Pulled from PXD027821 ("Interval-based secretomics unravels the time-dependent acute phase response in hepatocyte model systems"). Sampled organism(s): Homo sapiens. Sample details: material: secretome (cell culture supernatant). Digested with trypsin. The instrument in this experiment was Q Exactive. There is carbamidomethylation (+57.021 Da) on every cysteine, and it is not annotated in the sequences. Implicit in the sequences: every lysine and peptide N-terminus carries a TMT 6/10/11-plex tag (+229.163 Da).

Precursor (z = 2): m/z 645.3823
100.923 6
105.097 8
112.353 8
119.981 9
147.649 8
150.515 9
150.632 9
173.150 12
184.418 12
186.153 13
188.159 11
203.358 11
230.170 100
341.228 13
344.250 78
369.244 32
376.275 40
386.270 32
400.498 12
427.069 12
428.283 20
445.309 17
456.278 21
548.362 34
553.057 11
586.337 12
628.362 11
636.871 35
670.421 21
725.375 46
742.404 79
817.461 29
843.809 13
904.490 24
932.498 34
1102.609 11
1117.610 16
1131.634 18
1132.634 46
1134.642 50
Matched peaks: 230.170: tag ion | 376.275: y1 | 386.270: b1 | 445.309: a2 | 456.278: b2-NH3 | 548.362: y3 | 636.871: p-NH3²⁺ | 725.375: b5-NH3 | 742.404: b5 | 817.461: y6 | 904.490: y7
Proposed peptide: RSPGDTAK
Chance of being right: 0.95
Other possibilities: n/a
Theoretical neutral mass: 1288.7505 Da | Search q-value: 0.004 | Protein's organism: Homo sapiens | Precursor neutral mass: 1288.750 Da | Residues whose order the peaks leave open: P3-D5, T6-A7